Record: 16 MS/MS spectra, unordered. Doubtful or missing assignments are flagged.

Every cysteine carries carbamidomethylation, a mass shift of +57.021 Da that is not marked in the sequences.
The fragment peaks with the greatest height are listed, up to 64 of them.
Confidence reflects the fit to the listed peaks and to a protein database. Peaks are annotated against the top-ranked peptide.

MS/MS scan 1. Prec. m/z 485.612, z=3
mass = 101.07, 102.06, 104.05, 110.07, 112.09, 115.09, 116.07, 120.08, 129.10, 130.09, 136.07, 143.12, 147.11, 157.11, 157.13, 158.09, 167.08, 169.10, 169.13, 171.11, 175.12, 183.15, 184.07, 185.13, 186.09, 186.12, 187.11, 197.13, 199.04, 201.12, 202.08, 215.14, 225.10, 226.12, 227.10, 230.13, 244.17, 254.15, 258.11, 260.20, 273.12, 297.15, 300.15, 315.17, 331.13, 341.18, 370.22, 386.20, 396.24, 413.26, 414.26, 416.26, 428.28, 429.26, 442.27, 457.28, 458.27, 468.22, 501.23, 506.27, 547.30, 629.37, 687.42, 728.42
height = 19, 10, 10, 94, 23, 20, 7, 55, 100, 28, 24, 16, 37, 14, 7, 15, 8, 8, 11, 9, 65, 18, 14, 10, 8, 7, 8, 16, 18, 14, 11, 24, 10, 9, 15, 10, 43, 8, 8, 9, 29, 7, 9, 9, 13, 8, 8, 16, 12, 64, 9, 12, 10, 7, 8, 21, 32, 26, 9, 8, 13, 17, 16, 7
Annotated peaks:
147.11	y1
244.17	y2
629.37	y6
728.42	y7
202.08	b2
273.12	b3
386.20	b4
501.23	b5
129.10	y1-H2O
130.09	y1-NH3
184.07	b2-H2O
101.07	imm(Q)
Call: SNAIDLLVSGQLPK [near certain]
Chemical formula: C64H111N17O21
Calculated monoisotopic mass: 1453.8140 Da
Explained intensity: 27%
Protein's organism: Neurospora crassa
Residues the ladder does not order: S1-N2, S9-L12

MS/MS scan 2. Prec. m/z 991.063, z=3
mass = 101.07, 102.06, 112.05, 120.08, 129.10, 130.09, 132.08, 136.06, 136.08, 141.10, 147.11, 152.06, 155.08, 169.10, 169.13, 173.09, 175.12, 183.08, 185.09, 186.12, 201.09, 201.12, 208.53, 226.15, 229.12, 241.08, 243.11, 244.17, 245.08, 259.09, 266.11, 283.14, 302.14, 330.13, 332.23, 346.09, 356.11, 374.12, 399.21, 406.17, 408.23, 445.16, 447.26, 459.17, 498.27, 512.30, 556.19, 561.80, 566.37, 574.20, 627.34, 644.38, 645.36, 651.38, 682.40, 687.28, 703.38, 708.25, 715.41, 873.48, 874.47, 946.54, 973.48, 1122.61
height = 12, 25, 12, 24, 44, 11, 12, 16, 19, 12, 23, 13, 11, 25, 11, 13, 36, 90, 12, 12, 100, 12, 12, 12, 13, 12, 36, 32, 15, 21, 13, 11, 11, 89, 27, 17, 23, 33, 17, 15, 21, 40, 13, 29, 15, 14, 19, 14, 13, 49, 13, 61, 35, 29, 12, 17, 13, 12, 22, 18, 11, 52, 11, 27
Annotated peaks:
147.11	y1
332.23	y3
644.38	y6
715.41	y7
873.48	y9
129.10	y1-H2O
130.09	y1-NH3
627.34	y6-NH3
102.06	imm(E)
136.08	imm(Y)
Call: S[Phospho]AEEDLIDYS[Phospho]DDELNNDSAAPTNGKK [long shot] / S[Phospho]AEEDLIDY[Phospho]SDDELNNDSAAPTNGKK [long shot]
The peaks do not settle the modification site.

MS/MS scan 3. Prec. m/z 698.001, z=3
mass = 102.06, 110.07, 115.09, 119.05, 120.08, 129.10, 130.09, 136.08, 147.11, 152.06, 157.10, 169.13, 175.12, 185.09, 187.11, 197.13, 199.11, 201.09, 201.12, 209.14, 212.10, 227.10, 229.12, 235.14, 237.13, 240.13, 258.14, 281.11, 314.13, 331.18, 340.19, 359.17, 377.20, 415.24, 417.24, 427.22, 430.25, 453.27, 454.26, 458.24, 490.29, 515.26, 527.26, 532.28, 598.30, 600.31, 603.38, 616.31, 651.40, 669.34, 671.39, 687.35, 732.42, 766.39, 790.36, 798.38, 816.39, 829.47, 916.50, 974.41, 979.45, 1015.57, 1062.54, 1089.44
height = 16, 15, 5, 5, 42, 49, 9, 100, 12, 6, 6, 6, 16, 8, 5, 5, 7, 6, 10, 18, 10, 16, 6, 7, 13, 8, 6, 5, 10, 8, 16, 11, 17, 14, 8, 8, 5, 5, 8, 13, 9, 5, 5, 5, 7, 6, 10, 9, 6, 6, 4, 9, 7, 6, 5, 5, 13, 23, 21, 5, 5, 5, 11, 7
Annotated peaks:
147.11	y1
377.20	y3
490.29	y4
603.38	y5
732.42	y6
829.47	y7
415.24	y7^2
916.50	y8
1015.57	y9
129.10	y1-H2O
130.09	y1-NH3
258.14	y2-H2O
237.13	y4-NH3^2
212.10	b3-H3PO4
458.24	b5-H3PO4
515.26	b6-H3PO4
616.31	b7-H3PO4
687.35	b8-H3PO4
816.39	b9-H3PO4
979.45	b10-H3PO4
115.09	a2
157.10	internal VG
185.09	internal SP
187.11	internal VS
199.11	internal PE-CO
201.09	internal AE
227.10	internal PE
314.13	internal SPE
340.19	internal PEL
427.22	internal SPEL
453.27	internal PELL
102.06	imm(E)
120.08	imm(F)
136.08	imm(Y)
Call: AAS[Phospho]FVGTAEYVSPELLTEK [very likely]
Chemical formula: C91H143N20O34P
Calculated monoisotopic mass: 2090.9813 Da
Explained intensity: 70%
Protein's organism: Neurospora crassa
Residues the ladder does not order: A1-Y10, T17-E18

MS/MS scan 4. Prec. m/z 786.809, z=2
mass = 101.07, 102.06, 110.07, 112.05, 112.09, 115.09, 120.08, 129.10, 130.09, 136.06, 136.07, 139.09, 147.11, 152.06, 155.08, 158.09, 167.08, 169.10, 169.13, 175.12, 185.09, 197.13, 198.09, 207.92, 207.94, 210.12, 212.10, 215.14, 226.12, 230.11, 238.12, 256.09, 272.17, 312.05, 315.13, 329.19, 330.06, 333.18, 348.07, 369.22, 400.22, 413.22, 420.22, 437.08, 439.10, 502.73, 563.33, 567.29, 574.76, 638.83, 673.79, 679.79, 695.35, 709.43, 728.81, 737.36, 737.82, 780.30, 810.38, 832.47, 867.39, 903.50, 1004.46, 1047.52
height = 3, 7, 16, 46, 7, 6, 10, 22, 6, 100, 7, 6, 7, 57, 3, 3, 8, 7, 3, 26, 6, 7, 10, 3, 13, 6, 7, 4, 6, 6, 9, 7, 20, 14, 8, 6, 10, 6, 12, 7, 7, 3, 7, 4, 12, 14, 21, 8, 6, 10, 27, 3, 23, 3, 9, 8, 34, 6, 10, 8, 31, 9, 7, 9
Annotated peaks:
175.12	y1
333.18	y3
420.22	y4
567.29	y5
695.35	y7
810.38	y8
867.39	y9
1004.46	y10
502.73	y10^2
574.76	y12^2
158.09	y1-NH3
673.79	y14-H3PO4^2
198.09	b3-H3PO4
780.30	b9-H3PO4
101.07	a2
737.82	prec-H3PO4^2
102.06	imm(E)
110.07	imm(H)
112.09	imm(R-NH3)
120.08	imm(F)
Call: AGS[Phospho]EGSHGDGAFSTGR [very likely] / AGSEGS[Phospho]HGDGAFSTGR [long shot]
The peaks do not settle the modification site.
Chemical formula: C59H90N21O28P
Calculated monoisotopic mass: 1571.6002 Da
Explained intensity: 33%
Protein's organism: Neurospora crassa
Residues the ladder does not order: A1-E4, G5-S6, G10-A11, T14-G15

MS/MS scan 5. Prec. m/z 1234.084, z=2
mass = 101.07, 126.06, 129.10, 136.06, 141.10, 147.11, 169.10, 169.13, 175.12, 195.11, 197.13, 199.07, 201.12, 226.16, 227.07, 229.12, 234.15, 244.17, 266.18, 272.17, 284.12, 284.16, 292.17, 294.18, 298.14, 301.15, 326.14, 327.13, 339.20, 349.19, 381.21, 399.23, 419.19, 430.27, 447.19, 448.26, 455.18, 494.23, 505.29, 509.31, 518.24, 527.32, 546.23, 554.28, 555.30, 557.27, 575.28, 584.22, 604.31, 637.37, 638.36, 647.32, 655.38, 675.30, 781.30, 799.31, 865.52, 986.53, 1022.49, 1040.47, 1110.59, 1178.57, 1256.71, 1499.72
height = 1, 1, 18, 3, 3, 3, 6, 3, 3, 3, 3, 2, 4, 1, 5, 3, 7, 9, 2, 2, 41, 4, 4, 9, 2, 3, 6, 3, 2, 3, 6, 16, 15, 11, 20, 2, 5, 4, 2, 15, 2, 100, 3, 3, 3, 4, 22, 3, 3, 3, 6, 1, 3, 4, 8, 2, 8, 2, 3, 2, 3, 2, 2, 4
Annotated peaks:
147.11	y1
234.15	y2
430.27	y4
527.32	y5
655.38	y6
865.52	y8
229.12	b2
675.30	b6
129.10	y1-H2O
509.31	y5-H2O
637.37	y6-H2O
638.36	y6-NH3
494.23	b5-H2O
201.12	a2
284.12	internal PAD
284.16	internal PVS
294.18	internal PPV
339.20	internal PIQ
381.21	internal PPVS
447.19	internal PADY
575.28	internal PADYK
101.07	imm(Q)
Call: EVPADYKPPTAVS[Phospho]S[Phospho]PIQPPVSK [toss-up] / EVPADYKPPT[Phospho]AVSS[Phospho]PIQPPVSK [long shot] / EVPADYKPPT[Phospho]AVS[Phospho]SPIQPPVSK [long shot]
The peaks do not settle the modification site.
Protein's organism: Neurospora crassa

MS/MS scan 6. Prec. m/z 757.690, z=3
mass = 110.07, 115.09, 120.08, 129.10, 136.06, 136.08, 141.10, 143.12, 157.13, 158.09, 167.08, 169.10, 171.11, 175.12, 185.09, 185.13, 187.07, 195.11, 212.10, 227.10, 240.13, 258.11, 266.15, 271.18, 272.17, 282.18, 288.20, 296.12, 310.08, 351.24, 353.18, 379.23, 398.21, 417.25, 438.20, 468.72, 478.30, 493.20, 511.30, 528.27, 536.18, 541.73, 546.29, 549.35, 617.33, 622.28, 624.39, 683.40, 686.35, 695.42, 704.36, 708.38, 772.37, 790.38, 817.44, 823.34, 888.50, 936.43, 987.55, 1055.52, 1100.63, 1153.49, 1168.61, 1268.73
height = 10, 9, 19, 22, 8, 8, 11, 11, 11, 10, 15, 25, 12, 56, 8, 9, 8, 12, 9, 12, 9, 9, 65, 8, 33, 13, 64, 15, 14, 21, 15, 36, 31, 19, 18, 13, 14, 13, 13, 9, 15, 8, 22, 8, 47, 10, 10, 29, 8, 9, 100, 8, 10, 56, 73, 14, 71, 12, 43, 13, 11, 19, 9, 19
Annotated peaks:
175.12	y1
272.17	y2
823.34	b7
936.43	b8
468.72	b8^2
158.09	y1-NH3
398.21	y4-H3PO4
511.30	y5-H3PO4
624.39	y6-H3PO4
704.36	y6-H2O
695.42	y7-H3PO4
120.08	b2-NH3^2
258.11	internal DAA
Call: RVNS[Phospho]ATNIVDAADAAILGS[Phospho]PR [toss-up] / RVNSAT[Phospho]NIVDAADAAILGS[Phospho]PR [toss-up]
The peaks do not settle the modification site.
Protein's organism: Neurospora crassa

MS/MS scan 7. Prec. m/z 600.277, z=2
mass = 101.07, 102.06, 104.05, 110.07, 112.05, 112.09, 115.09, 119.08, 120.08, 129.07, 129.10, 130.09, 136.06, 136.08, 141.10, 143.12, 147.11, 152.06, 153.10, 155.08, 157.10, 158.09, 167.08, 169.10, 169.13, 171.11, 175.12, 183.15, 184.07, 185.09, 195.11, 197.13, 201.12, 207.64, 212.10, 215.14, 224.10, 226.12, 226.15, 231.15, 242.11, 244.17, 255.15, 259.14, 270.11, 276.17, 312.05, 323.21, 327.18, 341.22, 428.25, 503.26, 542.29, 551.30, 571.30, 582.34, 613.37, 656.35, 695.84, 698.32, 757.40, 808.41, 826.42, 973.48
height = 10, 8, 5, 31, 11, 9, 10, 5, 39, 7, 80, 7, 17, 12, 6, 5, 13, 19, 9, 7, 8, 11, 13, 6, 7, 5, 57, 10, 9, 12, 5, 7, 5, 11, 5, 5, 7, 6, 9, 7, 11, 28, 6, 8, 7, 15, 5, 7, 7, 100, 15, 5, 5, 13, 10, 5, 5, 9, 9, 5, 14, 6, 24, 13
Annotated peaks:
175.12	y1
656.35	y6
757.40	y7
276.17	b2
158.09	y1-NH3
826.42	y8-H3PO4
973.48	y9-H3PO4
259.14	b2-NH3
503.26	b5-H3PO4
551.30	prec-H3PO4^2
110.07	imm(H)
112.09	imm(R-NH3)
120.08	imm(F)
Call: KFS[Phospho]TGTSVHR [very likely]
Chemical formula: C48H79N16O18P
Calculated monoisotopic mass: 1198.5496 Da
Explained intensity: 29%
Protein's organism: Neurospora crassa
Residues the ladder does not order: K1-F2, G5-H9

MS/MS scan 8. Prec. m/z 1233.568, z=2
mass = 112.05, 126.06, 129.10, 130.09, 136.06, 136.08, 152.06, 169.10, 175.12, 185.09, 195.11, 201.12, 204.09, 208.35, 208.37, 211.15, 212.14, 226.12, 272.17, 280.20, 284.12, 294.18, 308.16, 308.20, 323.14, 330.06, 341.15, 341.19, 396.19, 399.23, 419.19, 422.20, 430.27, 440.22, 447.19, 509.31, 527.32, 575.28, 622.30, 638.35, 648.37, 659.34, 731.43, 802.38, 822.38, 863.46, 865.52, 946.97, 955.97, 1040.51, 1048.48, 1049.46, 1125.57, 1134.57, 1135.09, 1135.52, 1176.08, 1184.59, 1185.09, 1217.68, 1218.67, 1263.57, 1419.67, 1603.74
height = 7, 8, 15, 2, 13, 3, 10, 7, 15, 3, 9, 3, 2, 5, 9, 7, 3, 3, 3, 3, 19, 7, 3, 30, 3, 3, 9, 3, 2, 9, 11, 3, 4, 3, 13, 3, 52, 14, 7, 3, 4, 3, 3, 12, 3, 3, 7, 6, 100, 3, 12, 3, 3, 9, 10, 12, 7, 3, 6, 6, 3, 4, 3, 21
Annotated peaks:
175.12	y1
622.30	y5
822.38	y7
1048.48	y9
1135.52	y10
1263.57	y11
1419.67	y13
1603.74	y15
802.38	y15^2
955.97	y18^2
946.97	y18-H2O^2
1184.59	prec-H3PO4^2
294.18	internal VPP
308.20	internal PPL
399.23	internal TTVP
1185.09	prec-H3PO4^2 13C
Call: S[Phospho]STTVPPLPSGVQSPEAESTMQR [likely] / SSTT[Phospho]VPPLPSGVQSPEAESTMQR [long shot]
The peaks do not settle the modification site.

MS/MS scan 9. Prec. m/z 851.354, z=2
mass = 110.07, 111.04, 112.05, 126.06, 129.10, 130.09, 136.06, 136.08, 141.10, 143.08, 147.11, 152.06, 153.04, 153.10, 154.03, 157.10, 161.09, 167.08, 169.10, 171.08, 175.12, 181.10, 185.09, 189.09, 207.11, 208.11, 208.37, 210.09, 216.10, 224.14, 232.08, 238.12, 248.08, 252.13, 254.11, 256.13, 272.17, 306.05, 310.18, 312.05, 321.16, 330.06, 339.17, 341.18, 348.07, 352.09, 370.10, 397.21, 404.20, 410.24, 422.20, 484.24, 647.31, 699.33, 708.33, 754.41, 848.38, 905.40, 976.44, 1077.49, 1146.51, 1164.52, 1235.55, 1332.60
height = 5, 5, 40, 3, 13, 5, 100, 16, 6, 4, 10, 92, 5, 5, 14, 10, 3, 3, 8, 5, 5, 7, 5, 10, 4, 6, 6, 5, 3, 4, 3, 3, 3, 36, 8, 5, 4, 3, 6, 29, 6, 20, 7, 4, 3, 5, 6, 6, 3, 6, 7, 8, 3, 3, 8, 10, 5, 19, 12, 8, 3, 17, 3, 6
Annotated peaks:
147.11	y1
310.18	y2
397.21	y3
484.24	y4
647.31	y5
848.38	y8
905.40	y9
976.44	y10
1077.49	y11
1164.52	y12
1235.55	y13
1332.60	y14
189.09	b2
370.10	b3
129.10	y1-H2O
130.09	y1-NH3
1146.51	y12-H2O
708.33	y15-H3PO4^2
171.08	b2-H2O
352.09	b3-H2O
699.33	b8-H3PO4
161.09	a2
238.12	internal PAS-H2O
256.13	internal PAS
136.08	imm(Y)
Call: TST[Phospho]PASTAGGGSYSSYK [near certain]
Chemical formula: C68H105N18O31P
Calculated monoisotopic mass: 1700.6931 Da
Explained intensity: 28%
Protein's organism: Neurospora crassa
Residues the ladder does not order: T1-S2, G10-S12

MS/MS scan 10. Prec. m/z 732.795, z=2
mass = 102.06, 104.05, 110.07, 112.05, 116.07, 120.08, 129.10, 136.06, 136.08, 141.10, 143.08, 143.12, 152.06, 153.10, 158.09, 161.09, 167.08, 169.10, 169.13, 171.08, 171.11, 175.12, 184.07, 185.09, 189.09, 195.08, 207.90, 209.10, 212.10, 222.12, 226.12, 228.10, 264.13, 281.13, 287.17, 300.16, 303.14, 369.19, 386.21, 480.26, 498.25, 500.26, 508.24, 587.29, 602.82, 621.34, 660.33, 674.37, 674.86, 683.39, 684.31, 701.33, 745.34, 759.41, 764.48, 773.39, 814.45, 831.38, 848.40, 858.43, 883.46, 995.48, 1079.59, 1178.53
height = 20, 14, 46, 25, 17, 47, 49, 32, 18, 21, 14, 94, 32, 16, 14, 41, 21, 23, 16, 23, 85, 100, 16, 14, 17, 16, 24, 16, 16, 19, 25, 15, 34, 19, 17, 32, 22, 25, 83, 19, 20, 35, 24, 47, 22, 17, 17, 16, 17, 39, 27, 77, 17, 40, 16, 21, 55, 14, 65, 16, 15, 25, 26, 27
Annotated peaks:
175.12	y1
386.21	y3
500.26	y4
587.29	y5
701.33	y6
848.40	y7
995.48	y8
189.09	b2
158.09	y1-NH3
369.19	y3-NH3
684.31	y6-NH3
831.38	y7-NH3
1178.53	y11-H3PO4
171.08	b2-H2O
228.10	b3-H2O
161.09	a2
120.08	imm(F)
Call: TSGGS[Phospho]FFNSNPNR [likely] / TS[Phospho]GGSFFNSNPNR [long shot]
The peaks do not settle the modification site.
Protein's organism: Neurospora crassa

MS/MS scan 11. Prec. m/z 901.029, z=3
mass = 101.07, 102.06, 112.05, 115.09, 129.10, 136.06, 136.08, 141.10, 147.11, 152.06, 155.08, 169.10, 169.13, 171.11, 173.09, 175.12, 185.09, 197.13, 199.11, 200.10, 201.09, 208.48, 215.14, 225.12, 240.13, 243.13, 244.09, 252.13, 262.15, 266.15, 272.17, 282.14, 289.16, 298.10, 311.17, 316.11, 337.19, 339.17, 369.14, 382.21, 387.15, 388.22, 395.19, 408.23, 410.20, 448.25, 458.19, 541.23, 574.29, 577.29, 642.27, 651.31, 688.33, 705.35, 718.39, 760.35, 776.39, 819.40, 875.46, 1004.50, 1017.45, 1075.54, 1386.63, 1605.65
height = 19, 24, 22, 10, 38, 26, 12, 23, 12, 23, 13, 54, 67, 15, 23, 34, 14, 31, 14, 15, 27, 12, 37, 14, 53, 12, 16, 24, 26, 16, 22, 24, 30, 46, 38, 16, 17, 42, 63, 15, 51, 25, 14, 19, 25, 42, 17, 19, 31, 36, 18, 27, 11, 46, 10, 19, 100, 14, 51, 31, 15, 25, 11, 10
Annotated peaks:
175.12	y1
262.15	y2
448.25	y4
577.29	y5
705.35	y6
776.39	y7
875.46	y8
1004.50	y9
1075.54	y10
243.13	b2
688.33	y6-NH3
225.12	b2-H2O
282.14	b3-H2O
339.17	b4-H2O
410.20	b5-H2O
102.06	a1
215.14	a2
101.07	imm(Q)
Call: ELGGAQDEEDGS[Phospho]DNEAEVAQESVSR [very likely]
Chemical formula: C102H162N31O53P
Calculated monoisotopic mass: 2700.0672 Da
Explained intensity: 35%
Protein's organism: Neurospora crassa
Residues the ladder does not order: E1-L2, G3-E15, S22-V23

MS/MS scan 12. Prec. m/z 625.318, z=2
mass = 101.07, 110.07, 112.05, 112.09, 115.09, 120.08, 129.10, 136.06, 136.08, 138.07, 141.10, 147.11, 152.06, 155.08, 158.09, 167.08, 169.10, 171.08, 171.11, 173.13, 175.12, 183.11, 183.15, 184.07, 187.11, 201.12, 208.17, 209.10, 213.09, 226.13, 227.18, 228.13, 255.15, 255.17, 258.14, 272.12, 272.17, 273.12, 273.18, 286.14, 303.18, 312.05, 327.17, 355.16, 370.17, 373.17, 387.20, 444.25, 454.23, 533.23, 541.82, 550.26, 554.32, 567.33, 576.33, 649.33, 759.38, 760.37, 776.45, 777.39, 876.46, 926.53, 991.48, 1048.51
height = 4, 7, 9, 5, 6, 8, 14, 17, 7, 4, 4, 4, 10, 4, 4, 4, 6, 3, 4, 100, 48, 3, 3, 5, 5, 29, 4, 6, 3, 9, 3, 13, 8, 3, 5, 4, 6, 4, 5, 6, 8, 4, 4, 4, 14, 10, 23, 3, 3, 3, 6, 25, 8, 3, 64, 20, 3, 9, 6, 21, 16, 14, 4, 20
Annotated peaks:
175.12	y1
387.20	y3
550.26	y4
649.33	y5
777.39	y6
876.46	y7
991.48	y8
1048.51	y9
201.12	b2
258.14	b3
373.17	b4
158.09	y1-NH3
273.12	y2-NH3
370.17	y3-NH3
759.38	y6-H2O
760.37	y6-NH3
183.11	b2-H2O
355.16	b4-H2O
454.23	b5-H2O
173.13	a2
171.11	internal LG
213.09	internal PD
228.13	internal VQ
272.12	internal GDV
286.14	internal LGD
101.07	imm(Q)
112.09	imm(R-NH3)
136.08	imm(Y)
Call: SLGDVQVYPDR as its M+1 isotope [very likely]
Chemical formula: C54H85N15O19
Calculated monoisotopic mass: 1247.6146 Da
Explained intensity: 60%
Residues the ladder does not order: S1-L2, P9-D10

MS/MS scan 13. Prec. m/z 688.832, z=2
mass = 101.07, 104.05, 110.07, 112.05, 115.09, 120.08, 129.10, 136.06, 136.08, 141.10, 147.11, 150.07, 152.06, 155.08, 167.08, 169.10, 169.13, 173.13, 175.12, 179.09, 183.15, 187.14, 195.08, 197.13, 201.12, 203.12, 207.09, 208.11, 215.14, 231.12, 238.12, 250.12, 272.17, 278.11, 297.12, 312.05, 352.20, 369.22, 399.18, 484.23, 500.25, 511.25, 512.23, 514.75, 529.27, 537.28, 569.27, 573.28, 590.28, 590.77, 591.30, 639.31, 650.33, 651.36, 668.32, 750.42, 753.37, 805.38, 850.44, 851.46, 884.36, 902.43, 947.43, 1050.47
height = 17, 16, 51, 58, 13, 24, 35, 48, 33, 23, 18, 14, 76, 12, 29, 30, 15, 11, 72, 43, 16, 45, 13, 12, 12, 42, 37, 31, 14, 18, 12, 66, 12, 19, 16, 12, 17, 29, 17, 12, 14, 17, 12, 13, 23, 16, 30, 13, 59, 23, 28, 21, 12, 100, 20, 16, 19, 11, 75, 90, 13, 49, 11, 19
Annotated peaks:
175.12	y1
272.17	y2
369.22	y3
651.36	y6
750.42	y7
352.20	y3-NH3
537.28	y5-NH3
101.07	imm(Q)
Call: SGST[Phospho]LTVPGQPPR [toss-up] / SGS[Phospho]TLTVPGQPPR [long shot] / S[Phospho]GSTLTVPGQPPR [long shot] / SGSTLT[Phospho]VPGQPPR [long shot]
The peaks do not settle the modification site.
Protein's organism: Neurospora crassa

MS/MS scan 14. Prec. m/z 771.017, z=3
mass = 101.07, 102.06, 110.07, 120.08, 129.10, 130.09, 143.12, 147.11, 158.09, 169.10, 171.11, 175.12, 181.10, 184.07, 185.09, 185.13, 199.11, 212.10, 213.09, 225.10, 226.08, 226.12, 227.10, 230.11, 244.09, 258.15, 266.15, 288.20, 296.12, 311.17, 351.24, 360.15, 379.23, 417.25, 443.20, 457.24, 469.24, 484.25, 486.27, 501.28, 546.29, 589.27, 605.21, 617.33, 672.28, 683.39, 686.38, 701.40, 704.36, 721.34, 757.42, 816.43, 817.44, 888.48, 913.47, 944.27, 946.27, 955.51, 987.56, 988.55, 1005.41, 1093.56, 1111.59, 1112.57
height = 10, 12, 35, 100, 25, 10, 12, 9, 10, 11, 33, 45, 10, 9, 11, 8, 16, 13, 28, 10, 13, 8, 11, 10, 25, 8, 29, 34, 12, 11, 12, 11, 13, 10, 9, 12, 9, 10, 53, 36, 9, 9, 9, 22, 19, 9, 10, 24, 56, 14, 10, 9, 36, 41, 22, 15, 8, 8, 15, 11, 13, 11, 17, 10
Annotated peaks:
147.11	y1
486.27	y4
686.38	y6
757.42	y7
225.10	b2
672.28	b6
1005.41	b9
129.10	y1-H2O
130.09	y1-NH3
258.15	y2-NH3
469.24	y4-NH3
101.07	imm(Q)
102.06	imm(E)
110.07	imm(H)
120.08	imm(F)
Call: HSNAFDFEGLGT[Phospho]PTASLPNQK [very likely]
Chemical formula: C98H148N27O36P
Calculated monoisotopic mass: 2310.0318 Da
Explained intensity: 29%
Protein's organism: Neurospora crassa
Residues the ladder does not order: H1-S2, N3-D6, F7-G9, L10-T14, S16-L17, P18-Q20

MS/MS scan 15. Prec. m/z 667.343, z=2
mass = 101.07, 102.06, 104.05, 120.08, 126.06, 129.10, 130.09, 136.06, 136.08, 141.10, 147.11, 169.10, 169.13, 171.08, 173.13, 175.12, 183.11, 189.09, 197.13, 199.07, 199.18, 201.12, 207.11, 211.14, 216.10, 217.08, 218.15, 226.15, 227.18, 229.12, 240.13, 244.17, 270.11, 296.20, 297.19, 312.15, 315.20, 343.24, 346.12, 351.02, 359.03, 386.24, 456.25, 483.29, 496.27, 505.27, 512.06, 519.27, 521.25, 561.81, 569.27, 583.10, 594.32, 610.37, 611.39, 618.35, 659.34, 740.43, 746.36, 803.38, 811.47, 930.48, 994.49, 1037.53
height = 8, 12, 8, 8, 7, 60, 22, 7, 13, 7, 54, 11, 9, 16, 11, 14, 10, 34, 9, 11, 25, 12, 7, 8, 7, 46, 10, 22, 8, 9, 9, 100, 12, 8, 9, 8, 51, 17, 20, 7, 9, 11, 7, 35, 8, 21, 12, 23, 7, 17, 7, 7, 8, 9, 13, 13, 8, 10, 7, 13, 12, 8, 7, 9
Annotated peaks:
147.11	y1
218.15	y2
315.20	y3
386.24	y4
483.29	y5
611.39	y6
740.43	y7
811.47	y8
227.18	b2
129.10	y1-H2O
130.09	y1-NH3
201.12	y2-NH3
297.19	y3-H2O
505.27	y10-H3PO4^2
561.81	y11-H3PO4^2
296.20	b3-H3PO4
496.27	b5-H3PO4
199.18	a2
618.35	prec-H3PO4^2
240.13	internal APA
102.06	imm(E)
Call: ILS[Phospho]EAEKPAPAK [near certain]
Chemical formula: C56H97N14O21P
Calculated monoisotopic mass: 1332.6690 Da
Explained intensity: 42%
Protein's organism: Neurospora crassa
Residues the ladder does not order: S3-E4

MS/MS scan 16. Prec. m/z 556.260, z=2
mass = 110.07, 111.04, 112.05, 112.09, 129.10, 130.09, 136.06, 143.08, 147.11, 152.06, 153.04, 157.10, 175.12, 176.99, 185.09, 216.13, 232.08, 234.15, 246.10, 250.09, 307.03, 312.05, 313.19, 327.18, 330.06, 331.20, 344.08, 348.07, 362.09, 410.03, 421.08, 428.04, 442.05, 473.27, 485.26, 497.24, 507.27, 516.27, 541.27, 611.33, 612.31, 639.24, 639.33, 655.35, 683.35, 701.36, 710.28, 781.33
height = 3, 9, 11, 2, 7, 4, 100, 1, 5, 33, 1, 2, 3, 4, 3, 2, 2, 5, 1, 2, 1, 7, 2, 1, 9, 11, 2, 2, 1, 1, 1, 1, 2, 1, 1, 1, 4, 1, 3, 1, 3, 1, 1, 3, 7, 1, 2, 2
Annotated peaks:
147.11	y1
234.15	y2
331.20	y3
473.27	y5
710.28	b6
781.33	b7
129.10	y1-H2O
130.09	y1-NH3
216.13	y2-H2O
313.19	y3-H2O
327.18	b3-H3PO4
541.27	b5-H3PO4
612.31	b6-H3PO4
683.35	b7-H3PO4
507.27	prec-H3PO4^2
112.09	imm(R-NH3)
Call: RTS[Phospho]VDAAPSK [toss-up] / RT[Phospho]SVDAAPSK [long shot]
The peaks do not settle the modification site.
Protein's organism: Neurospora crassa

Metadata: The analysed material came from Neurospora crassa. Digested with trypsin. Which instrument? Q Exactive.